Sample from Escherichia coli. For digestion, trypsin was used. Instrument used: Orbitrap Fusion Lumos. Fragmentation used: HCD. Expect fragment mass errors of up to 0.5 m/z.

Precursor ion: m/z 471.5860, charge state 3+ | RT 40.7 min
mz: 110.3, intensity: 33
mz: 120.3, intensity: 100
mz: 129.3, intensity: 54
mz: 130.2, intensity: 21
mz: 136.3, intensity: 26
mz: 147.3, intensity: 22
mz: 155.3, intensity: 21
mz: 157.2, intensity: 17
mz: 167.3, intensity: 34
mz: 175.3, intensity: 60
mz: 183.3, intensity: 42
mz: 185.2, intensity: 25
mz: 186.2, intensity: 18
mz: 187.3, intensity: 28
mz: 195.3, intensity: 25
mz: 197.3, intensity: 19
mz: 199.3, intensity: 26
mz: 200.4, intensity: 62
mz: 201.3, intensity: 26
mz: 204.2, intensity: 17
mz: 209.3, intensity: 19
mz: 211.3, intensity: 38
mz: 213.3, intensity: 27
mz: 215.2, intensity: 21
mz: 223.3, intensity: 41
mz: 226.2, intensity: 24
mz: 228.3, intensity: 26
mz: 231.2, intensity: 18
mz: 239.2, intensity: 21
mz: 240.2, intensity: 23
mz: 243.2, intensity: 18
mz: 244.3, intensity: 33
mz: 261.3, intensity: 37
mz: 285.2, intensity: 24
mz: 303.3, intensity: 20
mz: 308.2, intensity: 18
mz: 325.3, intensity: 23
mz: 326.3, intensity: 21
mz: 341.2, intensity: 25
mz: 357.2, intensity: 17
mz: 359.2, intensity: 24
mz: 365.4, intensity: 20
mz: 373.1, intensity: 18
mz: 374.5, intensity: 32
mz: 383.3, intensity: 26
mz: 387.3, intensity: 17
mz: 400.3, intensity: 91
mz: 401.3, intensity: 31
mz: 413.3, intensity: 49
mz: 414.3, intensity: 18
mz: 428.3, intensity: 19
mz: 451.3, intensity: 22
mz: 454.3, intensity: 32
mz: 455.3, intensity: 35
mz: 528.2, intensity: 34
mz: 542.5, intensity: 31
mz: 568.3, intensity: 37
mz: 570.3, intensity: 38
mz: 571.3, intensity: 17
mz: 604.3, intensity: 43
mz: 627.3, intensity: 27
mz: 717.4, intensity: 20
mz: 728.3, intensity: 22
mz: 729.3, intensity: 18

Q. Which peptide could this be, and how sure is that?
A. HM[Oxidation]LGLFQGIPGAR (high)

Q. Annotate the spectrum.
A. y1 = 175.3, y3 = 303.3, y4 = 400.3, y6 = 570.3, b4 = 455.3, b5 = 568.3, y1-18 = 157.2, y4-17 = 383.3, b4(2+) or y2-18 = 228.3, F immonium = 120.3, y4 13C = 401.3, y6 13C = 571.3

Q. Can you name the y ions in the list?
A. y1, y3, y4 and y6.